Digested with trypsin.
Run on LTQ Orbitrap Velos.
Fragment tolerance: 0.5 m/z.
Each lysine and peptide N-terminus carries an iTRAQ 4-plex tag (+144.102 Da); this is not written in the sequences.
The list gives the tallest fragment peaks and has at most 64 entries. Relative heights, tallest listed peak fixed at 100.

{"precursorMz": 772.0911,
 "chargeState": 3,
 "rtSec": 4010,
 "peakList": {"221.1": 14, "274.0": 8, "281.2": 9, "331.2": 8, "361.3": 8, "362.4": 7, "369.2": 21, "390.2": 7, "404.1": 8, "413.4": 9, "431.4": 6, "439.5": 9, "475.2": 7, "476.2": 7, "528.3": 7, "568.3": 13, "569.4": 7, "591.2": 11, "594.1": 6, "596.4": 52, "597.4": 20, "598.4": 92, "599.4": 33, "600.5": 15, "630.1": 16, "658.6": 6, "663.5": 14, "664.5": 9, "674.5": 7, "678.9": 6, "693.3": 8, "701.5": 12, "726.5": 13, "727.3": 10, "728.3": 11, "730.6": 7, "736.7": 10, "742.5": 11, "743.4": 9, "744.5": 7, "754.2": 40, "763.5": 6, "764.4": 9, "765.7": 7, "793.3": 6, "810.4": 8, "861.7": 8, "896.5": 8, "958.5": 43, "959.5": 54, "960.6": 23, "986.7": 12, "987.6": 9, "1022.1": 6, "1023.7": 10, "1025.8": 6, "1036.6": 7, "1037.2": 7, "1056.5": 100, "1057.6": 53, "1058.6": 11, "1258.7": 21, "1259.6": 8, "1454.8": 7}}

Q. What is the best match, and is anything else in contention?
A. EGPPAPPPVKPPPS(ph)PVNIR
Match confidence: 99%

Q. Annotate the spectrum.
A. 331.2 is b2 | 431.4 is y8-H3PO4++ | 596.4 is b5 | 597.4 is b5 M+1 | 598.4 is y5 | 599.4 is y5 M+1 | 630.1 is b10++ | 693.3 is b6 | 754.2 is y12-H2O++ | 764.4 is y7-H3PO4 | 810.4 is b14-H3PO4++ | 861.7 is y8-H3PO4 | 959.5 is y8 | 960.6 is y8 M+1 | 986.7 is b9 | 987.6 is b9 M+1 | 1022.1 is b18-H3PO4++ | 1056.5 is y9 | 1057.6 is y9 M+1 | 1258.7 is b10 | 1259.6 is b10 M+1